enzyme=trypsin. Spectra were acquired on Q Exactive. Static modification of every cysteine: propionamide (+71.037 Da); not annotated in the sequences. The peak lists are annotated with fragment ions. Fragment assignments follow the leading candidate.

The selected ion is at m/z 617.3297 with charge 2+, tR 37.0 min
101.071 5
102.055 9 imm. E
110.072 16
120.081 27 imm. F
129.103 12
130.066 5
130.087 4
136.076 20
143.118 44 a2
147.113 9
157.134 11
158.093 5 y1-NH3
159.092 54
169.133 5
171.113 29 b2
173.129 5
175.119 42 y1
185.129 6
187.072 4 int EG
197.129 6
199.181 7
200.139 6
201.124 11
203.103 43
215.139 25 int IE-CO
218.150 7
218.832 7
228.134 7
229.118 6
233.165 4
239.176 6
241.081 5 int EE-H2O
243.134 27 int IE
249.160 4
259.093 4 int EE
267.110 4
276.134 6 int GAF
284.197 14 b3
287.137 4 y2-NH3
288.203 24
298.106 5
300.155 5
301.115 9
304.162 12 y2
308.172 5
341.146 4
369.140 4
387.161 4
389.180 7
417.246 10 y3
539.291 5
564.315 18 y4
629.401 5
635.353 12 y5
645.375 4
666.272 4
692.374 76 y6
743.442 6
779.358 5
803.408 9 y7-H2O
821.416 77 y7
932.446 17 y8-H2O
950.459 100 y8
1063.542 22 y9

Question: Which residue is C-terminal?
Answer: R, arginine.

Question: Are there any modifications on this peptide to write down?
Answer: No, none to report.

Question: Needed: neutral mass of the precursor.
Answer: The neutral mass is 1232.645 Da, from (m/z − 1.00728) × 2.

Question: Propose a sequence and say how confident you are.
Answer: GLIEEGAFIER, confident, 99%

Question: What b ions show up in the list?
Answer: b2 and b3.

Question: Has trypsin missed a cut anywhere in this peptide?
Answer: Zero missed sites.

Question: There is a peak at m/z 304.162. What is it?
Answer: For m/z 304.162, the assignment is y2: the last 2 residues (ER), charge 1+.

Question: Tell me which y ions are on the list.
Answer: y1, y2, y3, y4, y5, y6, y7, y8 and y9.